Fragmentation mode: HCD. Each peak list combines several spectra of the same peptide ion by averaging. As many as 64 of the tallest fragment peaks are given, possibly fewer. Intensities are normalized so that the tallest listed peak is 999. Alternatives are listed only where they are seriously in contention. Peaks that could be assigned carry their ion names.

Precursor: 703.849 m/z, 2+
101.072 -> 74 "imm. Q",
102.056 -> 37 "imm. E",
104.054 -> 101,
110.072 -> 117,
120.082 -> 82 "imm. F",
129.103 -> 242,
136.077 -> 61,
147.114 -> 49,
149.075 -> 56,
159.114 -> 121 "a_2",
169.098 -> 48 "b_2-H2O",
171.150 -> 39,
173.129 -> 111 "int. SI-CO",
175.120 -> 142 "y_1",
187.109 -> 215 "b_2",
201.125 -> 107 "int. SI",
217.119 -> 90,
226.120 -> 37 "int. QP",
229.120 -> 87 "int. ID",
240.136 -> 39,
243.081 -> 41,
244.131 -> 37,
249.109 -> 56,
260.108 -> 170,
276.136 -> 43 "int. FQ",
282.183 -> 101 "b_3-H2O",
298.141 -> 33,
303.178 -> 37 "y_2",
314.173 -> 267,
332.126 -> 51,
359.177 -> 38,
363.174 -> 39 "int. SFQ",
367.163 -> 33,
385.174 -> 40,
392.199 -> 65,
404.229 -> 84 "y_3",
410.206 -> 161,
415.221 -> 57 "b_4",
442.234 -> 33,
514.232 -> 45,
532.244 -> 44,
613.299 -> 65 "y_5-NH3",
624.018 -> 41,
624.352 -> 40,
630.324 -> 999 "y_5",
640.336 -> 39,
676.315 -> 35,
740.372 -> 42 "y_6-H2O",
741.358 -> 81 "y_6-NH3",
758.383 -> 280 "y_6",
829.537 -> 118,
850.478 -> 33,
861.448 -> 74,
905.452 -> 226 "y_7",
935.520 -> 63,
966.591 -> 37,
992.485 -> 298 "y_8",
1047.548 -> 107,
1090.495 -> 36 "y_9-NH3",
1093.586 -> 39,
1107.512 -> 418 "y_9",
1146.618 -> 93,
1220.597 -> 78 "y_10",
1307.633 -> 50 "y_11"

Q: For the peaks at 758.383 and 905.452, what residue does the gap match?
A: The step is 147.069; phenylalanine (F) has residue mass 147.068 and matches it.

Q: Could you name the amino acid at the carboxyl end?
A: R, that is, arginine.

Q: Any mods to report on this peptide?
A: No, there is none to report.

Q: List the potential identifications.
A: VSIDSFQPETQR - very strong, 99%